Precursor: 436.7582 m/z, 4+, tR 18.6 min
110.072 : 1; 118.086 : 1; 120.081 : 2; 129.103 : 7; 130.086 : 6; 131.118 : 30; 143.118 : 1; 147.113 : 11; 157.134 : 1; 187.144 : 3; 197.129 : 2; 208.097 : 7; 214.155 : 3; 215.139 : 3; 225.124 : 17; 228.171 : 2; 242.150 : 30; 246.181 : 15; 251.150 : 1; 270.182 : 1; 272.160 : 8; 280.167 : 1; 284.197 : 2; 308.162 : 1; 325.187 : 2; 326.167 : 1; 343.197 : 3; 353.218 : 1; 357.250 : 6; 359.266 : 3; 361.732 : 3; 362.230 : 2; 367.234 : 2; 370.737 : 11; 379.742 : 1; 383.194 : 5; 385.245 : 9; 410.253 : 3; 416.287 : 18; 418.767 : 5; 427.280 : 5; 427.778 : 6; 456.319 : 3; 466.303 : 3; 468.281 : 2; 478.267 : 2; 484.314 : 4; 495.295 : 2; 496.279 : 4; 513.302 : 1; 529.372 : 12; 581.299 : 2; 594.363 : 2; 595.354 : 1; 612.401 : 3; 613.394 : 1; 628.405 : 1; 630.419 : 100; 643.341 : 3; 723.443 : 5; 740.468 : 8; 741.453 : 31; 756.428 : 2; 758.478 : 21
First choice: TTAILHLLATKPAHEK
Confidence in the match: 55%
Alternatives: -
Precursor neutral mass: 1743.004 Da
Matched peaks: 110.072 (Imm-H), 129.103 (y1-H2O), 130.086 (y1-NH3), 147.113 (y1), 581.299 (y5)
Likely interfering peptide: LQTLGLVK, 2+, precursor 436.28. Ions: 242.150 (b2), 246.181 (y2), 343.197 (b3), 359.266 (y3), 416.287 (y4), 513.302 (b5), 529.372 (y5), 630.419 (y6), 758.478 (y7)

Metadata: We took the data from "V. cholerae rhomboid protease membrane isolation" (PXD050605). The analysed material came from Vibrio cholerae O1 biovar El Tor str. N16961. Sample conditions: strain: N16961; material: membrane fraction; fraction: gel band 10. Protease: trypsin. For these measurements the instrument was Orbitrap Fusion Lumos.